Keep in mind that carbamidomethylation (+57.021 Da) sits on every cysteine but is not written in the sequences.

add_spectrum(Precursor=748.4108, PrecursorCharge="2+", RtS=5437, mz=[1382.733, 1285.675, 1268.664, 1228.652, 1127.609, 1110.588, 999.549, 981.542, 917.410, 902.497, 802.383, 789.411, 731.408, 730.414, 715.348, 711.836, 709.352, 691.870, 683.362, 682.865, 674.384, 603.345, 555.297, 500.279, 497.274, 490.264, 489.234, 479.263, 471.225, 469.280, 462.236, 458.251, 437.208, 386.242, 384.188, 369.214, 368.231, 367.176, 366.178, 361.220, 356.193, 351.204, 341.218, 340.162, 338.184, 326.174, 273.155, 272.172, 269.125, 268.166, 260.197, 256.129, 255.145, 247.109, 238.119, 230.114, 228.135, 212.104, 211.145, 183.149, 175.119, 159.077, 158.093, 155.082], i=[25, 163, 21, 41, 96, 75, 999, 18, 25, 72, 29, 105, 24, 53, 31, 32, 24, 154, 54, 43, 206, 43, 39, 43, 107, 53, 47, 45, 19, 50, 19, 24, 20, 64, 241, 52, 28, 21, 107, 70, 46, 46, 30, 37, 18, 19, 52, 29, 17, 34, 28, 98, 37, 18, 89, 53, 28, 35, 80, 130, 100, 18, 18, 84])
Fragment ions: 175.119 y1+ +R | 361.220 y3+ +SV | 490.264 y4+ +E | 603.345 y5+ +I | 674.384 y6+ +A | 789.411 y7+ +D | 902.497 y8+ +L | 999.549 y9+ +P | 500.279 y9++ | 1127.609 y10+ +Q | 1228.652 y11+ +T | 1285.675 y12+ +G | 1382.733 y13+ +P | 691.870 y13++ | 211.145 b2+ +LP | 268.166 b3+ +G | 369.214 b4+ +T | 497.274 b5+ +Q | 158.093 y1-NH3+ | 981.542 y9-H2O+ | 1110.588 y10-NH3+ | 555.297 y10-H2O++ | 682.865 y13-H2O++ | 683.362 y13-NH3++ | 351.204 b4-H2O+ | 479.263 b5-H2O+ | 183.149 a2+ | 341.218 a4+ | 469.280 a5+ | 155.082 PG internal | 159.077 GT internal | 212.104 TQ-H2O internal | 230.114 TQ internal | 238.119 PGT-H2O internal | 256.129 PGT internal | 326.174 PLD internal | 384.188 PGTQ internal
Proposed peptide: LPGTQPLDAIESVR
Estimated probability: 99%
Other contenders: nothing close
Modifications: none | Calculated monoisotopic mass: 1494.8042 Da | Mass error: +1.9 ppm | Explained intensity: 80% | Backbone bonds with an ion: 12 of 13 | Source protein: E1 ubiquitin-activating enzyme (A0A8R2AJ07) | Protein's organism: Bombyx mori | Measured neutral mass: 1494.807 Da | Residues whose order the peaks leave open: S12-V13

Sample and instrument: The sample analysed here came from Bombyx mori. Experimental condition: material: whole animal; time: egg, freshly laid (white); stage: egg. Enzyme: trypsin. Acquired on Orbitrap Exploris 480 with HCD.